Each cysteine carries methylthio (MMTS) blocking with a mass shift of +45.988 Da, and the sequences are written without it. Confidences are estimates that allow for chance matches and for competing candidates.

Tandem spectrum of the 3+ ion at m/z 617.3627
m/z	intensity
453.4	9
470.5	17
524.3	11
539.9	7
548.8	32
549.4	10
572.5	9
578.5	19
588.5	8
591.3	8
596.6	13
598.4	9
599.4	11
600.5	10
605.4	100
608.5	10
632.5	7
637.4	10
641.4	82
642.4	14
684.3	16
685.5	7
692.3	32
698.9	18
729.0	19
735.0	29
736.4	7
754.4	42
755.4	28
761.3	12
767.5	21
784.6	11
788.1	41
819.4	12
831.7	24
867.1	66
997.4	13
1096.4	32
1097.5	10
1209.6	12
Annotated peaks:
539.9,b12-H2O^2
548.8,b12^2
605.4,b13^2
641.4,y6
642.4,y6 iso1
684.3,b7
685.5,b7 iso1
736.4,y7-H2O
754.4,y7
767.5,b16^2
831.7,b17^2
867.1,b18^2
997.4,b11
1096.4,b12
1097.5,b12 iso1
1209.6,b13
Suggested sequence: LLSGVTIAQGGVLPNIQAV [fairly confident, 90%]
Formula: C83H144N22O25
Precursor error: -0.6 ppm
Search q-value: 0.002
Protein match: Histone H2A (BEMITA_LOCUS10210, A0A9P0AEU3)
Location: 96-114
Protein's organism: Bemisia tabaci
Measured neutral mass: 1849.066 Da
Cleavage: one end was not made by the enzyme
Residues whose order the peaks leave open: L1-I7, A8-G11, P14-I16

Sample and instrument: The sample derives from Bemisia tabaci. Proteolytic enzyme: trypsin. Acquisition was done on LTQ Orbitrap Velos. Low-resolution MS/MS; allow 0.5 m/z on fragment masses.